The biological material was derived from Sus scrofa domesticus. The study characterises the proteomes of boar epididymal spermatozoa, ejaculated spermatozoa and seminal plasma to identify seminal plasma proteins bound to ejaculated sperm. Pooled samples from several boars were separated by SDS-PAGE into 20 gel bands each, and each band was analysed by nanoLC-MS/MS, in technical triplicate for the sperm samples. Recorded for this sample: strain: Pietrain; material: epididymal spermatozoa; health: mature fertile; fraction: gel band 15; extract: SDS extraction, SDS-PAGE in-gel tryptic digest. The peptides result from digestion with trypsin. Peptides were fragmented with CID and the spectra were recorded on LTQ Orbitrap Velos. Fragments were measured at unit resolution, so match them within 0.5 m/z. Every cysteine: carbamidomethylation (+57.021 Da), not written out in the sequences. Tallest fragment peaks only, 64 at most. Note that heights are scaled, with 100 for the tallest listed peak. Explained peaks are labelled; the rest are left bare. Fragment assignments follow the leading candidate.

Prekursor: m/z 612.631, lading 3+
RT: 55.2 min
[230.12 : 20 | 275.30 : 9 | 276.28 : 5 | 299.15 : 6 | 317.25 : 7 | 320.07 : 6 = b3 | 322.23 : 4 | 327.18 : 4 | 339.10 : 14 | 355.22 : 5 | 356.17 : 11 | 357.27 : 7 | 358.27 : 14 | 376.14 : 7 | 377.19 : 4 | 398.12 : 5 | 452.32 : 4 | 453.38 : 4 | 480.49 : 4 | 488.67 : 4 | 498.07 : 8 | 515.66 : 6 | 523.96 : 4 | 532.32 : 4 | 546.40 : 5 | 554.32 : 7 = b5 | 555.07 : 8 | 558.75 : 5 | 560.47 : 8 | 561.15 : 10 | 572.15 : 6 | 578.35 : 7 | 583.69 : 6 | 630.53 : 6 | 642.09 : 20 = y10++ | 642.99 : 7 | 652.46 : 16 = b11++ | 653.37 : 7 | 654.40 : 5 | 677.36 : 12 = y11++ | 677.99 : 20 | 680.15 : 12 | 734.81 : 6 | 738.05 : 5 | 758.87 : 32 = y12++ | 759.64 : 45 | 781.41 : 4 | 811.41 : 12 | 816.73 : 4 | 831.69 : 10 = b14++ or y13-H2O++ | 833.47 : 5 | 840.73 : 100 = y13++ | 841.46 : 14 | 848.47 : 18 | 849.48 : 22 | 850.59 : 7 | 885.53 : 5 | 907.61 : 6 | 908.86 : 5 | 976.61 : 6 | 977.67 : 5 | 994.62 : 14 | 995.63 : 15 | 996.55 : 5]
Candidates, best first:
1. GVYYATAYWMPTEKR - probable
Modified residues: none
Elemental formula: C86H122N20O23S
Bond coverage: 5 of 14
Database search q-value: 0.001
Protein match: Phospholipase B-like (PLBD1, A0A8D1QID7)
Location: 35-49
Residues the ladder does not order: G1-V2, T6-P11, T12-R15